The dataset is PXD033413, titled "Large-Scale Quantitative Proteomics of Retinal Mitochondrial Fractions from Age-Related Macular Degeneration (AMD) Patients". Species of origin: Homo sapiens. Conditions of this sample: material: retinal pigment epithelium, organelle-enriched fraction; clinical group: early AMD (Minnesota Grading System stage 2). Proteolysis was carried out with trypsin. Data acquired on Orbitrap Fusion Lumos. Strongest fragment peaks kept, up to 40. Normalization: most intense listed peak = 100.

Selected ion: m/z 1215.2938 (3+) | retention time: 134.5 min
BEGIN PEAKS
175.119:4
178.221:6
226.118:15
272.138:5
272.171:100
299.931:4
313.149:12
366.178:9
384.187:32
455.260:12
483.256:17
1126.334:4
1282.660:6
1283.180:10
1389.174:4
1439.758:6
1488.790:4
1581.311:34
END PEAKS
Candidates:
1. PQSAVPADTAAAPEVGPVLRPLYMDVQATTPLDPR | 60%
Peak annotations:
ion	m/z
y1	175.119
y2	272.171
y27++	1439.758
y30++	1581.311
b2	226.118
b3	313.149
b4	384.187
b5	483.256
b4-H2O	366.178
a5	455.260